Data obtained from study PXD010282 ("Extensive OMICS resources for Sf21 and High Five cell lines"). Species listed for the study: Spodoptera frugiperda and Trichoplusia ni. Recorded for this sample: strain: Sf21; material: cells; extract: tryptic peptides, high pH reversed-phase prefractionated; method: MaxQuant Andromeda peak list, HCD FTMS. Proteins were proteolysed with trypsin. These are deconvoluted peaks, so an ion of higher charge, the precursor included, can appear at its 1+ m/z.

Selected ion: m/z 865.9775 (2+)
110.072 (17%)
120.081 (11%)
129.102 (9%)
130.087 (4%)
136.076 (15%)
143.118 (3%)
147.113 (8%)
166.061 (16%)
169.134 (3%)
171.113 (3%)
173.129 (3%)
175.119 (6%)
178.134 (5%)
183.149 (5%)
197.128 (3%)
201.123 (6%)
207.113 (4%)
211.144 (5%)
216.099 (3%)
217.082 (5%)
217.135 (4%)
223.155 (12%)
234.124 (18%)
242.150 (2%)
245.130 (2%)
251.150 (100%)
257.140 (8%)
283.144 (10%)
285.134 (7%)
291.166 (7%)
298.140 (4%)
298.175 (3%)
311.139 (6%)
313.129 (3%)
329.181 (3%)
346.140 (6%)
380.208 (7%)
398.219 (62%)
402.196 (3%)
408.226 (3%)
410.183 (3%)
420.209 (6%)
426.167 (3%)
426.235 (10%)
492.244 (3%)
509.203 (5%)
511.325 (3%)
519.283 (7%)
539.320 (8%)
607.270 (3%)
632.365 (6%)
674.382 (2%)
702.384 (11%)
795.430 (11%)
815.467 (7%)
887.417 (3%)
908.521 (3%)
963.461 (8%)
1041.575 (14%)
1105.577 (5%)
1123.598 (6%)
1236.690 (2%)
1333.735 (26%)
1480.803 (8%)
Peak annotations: y1+ +K = 147.113 | y3+ +GS = 291.166 | y4+ +E = 420.209 | y5+ +V = 519.283 | y6+ +I = 632.365 | y7+ +Y = 795.430 | y10+ +SQI = 1123.598 | y11+ +L = 1236.690 | y12+ +P = 1333.735 | y13+ +F = 1480.803 | b2+ +LH = 251.150 | b3+ +F = 398.219 | y1-H2O+ = 129.102 | y1-NH3+ = 130.087 | y4-H2O+ = 402.196 | b3-H2O+ = 380.208 | a2+ = 223.155 | internal LS-CO = 173.129 | internal PL-CO = 183.149 | internal LS = 201.123 | internal PL = 211.144 | internal SQ = 216.099 | internal FP-CO = 217.135 | internal QI = 242.150 | internal FP = 245.130 | internal HF-CO = 257.140 | internal HF = 285.134 | internal PLS = 298.175 | internal LSQ = 329.181 | internal PLSQ = 426.235 | internal SQIY = 492.244 | internal PLSQI = 539.320 | internal PLSQIY = 702.384 | imm. H = 110.072 | imm. F = 120.081 | imm. Y = 136.076
Top candidate: LHFPLSQIYIVEGSK [99%]
PTMs: none
Elemental formula: C82H127N19O22
Error: +0.1 ppm
Intensity explained: 73%
Cleavages seen: 10 of 14
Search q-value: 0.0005
Order not shown by the fragments: L1-H2, S6-I8, G13-S14